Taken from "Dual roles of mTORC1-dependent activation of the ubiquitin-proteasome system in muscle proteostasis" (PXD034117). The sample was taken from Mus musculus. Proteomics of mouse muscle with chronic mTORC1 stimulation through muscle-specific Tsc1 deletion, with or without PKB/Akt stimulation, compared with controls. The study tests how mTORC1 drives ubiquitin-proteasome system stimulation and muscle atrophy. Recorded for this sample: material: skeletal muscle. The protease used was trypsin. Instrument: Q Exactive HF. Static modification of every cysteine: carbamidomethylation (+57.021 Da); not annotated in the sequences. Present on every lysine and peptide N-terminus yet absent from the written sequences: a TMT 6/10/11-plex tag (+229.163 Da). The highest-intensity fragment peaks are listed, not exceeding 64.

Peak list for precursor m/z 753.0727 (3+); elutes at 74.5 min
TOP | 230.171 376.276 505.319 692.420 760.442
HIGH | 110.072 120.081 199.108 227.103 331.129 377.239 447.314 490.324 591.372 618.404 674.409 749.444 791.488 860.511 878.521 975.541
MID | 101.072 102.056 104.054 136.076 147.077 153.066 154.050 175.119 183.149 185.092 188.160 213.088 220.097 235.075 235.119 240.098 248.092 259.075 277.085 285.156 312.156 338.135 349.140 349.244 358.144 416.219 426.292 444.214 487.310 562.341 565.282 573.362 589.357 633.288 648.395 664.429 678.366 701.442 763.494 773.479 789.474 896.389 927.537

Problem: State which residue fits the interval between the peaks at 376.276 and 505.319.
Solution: The gap comes to 129.043. The residue that fits is glutamate (E), residue mass 129.043.

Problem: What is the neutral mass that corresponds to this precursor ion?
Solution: The calculation (m/z − 1.00728) × 3 returns 2256.196 Da.

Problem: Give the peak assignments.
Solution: 376.28 y1+; 505.32 y2+; 618.40 y3+; 749.44 y4+; 975.54 y6+; 377.24 b1+; 490.32 b2+; 591.37 b3+; 692.42 b4+; 791.49 b5+; 878.52 b6+; 487.31 y2-H2O+; 573.36 b3-H2O+; 674.41 b4-H2O+; 773.48 b5-H2O+; 860.51 b6-H2O+; 349.24 a1+; 664.43 a4+; 763.49 a5+; 199.11 internal PE-CO; 227.10 internal PE; 235.08 internal SM[+15.9949]; 259.08 internal M[+15.9949]E-H2O; 277.09 internal M[+15.9949]E; 358.14 internal PEM; 101.07 Imm-Q; 102.06 Imm-E; 104.05 Imm-M; 120.08 Imm-F; 230.17 whole tag

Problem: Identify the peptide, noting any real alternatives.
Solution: FLTTVSM[+15.9949]EQPEMLEK
Confidence: 99%

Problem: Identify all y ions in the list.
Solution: y1, y2, y3, y4 and y6.

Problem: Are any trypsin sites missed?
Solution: Count: 0.

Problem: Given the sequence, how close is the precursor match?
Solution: The computed m/z is 753.0669; the error is therefore +7.8 ppm.

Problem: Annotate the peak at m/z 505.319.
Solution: The identity of the m/z 505.319 peak is y2+: the last 2 residues (EK), charge 1+.